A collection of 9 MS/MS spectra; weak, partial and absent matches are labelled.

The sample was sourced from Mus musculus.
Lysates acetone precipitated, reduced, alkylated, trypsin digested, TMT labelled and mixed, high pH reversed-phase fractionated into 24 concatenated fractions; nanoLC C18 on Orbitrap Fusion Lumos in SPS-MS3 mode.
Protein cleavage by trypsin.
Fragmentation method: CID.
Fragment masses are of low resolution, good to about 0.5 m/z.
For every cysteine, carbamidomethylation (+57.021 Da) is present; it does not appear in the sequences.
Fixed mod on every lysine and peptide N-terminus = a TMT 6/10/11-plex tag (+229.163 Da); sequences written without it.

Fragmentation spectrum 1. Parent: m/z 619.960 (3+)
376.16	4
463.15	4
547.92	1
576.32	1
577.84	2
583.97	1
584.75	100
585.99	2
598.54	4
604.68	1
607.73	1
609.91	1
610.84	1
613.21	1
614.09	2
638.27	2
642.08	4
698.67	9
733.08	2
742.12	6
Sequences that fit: no peptide assigned
Observed mass: 1856.858 Da

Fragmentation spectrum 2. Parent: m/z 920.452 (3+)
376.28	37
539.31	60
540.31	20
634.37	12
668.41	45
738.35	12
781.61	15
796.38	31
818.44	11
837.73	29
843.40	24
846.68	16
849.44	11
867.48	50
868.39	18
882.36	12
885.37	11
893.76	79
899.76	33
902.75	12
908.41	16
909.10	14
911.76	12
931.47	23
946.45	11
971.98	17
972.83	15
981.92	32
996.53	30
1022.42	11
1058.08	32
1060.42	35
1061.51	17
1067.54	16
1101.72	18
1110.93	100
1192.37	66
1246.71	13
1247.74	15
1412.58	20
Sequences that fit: unidentified
Observed mass: 2758.334 Da

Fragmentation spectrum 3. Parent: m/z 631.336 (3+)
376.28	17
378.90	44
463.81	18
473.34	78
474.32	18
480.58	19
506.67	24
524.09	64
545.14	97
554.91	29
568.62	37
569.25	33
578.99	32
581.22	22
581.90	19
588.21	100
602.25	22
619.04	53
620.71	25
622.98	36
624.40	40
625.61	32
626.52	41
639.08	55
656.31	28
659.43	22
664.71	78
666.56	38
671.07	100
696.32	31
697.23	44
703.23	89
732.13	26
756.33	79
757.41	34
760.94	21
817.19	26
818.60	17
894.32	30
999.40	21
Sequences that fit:
- DVPDSQQHPGPEK - 80%
- something else - 20%
Observed mass: 1890.986 Da
Interpreted peaks:
m/z 376.28: y1
m/z 602.25: y3
m/z 659.43: y4
m/z 756.33: y5
m/z 378.90: y5++
m/z 619.04: y9++
m/z 656.31: b4
m/z 999.40: b7
m/z 568.62: b8++
m/z 757.41: y5 isotope

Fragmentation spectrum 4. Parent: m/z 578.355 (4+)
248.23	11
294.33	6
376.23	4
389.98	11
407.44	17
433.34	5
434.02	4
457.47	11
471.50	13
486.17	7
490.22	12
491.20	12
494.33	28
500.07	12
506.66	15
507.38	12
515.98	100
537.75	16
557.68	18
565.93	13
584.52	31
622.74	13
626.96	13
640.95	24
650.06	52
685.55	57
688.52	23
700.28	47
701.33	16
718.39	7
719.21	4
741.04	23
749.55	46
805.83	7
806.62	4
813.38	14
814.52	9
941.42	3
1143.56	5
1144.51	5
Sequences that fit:
- KILTPQKQT[Phospho]EK - 35%
- something else - 65%
Observed mass: 2309.391 Da
Interpreted peaks:
m/z 376.23: y1
m/z 805.83: y9++
m/z 294.33: b1++
m/z 407.44: b3++
m/z 506.66: b5++
m/z 500.07: y8+++ or b7+++
m/z 537.75: y9+++ or y5-H3PO4++
m/z 650.06: y7-H3PO4++ or y6++
m/z 700.28: b2 or y8-H3PO4++

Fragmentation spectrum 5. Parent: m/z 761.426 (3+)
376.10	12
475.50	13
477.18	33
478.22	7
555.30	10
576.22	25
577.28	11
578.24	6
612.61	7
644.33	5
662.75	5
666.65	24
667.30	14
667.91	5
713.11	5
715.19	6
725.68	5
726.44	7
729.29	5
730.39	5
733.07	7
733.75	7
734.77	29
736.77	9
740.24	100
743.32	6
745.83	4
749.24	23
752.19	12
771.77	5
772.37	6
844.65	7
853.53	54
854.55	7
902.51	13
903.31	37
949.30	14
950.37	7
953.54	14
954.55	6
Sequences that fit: not identified
Observed mass: 2281.256 Da

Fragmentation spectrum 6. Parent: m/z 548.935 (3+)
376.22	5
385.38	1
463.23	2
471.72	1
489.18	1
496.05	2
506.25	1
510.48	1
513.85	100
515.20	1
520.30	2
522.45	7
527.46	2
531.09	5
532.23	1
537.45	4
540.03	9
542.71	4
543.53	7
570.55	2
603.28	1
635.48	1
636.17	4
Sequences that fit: none found
Observed mass: 1643.783 Da

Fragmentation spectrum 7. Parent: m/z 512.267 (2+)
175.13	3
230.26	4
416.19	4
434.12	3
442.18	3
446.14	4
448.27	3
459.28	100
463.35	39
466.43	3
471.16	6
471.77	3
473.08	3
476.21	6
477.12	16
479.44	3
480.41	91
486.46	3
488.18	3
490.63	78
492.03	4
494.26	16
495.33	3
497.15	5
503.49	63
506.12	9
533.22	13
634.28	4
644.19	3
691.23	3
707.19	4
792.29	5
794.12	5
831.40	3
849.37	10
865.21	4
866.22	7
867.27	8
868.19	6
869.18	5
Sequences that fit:
- SSETGTGR - 90%
Molecular formula: C37[13C]4H71N12[15N]O17 | Calculated mass: 1022.5195 Da | Matched intensity: 20% | Protein's organism: Mus musculus | Observed mass: 1022.519 Da
Interpreted peaks:
m/z 175.13: y1
m/z 707.19: y7
m/z 533.22: b3
m/z 634.28: b4
m/z 691.23: b5
m/z 792.29: b6
m/z 849.37: b7
m/z 473.08: y5-H2O
m/z 831.40: b7-H2O
m/z 503.49: precursor-H2O++

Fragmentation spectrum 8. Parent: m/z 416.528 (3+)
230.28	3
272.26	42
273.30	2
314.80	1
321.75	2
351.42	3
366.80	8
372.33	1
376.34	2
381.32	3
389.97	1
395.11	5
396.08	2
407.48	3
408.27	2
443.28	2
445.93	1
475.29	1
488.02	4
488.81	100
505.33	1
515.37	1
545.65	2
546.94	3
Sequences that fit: not identified
Observed mass: 1246.562 Da

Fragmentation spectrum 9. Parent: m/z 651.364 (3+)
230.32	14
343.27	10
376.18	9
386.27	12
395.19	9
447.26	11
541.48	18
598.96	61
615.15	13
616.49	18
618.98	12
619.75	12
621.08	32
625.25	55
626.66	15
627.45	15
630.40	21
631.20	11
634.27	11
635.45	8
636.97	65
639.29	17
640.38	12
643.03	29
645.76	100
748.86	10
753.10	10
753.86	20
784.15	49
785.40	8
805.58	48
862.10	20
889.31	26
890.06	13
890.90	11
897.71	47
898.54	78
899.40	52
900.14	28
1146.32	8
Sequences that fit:
- IGNLTGYCTKPNR - 45%
- something else - 55%
Observed mass: 1951.070 Da
Interpreted peaks:
m/z 386.27: y3
m/z 805.58: y12++
m/z 343.27: b1
m/z 785.40: b6
m/z 784.15: b10++
m/z 889.31: b12++
m/z 645.76: precursor-H2O+++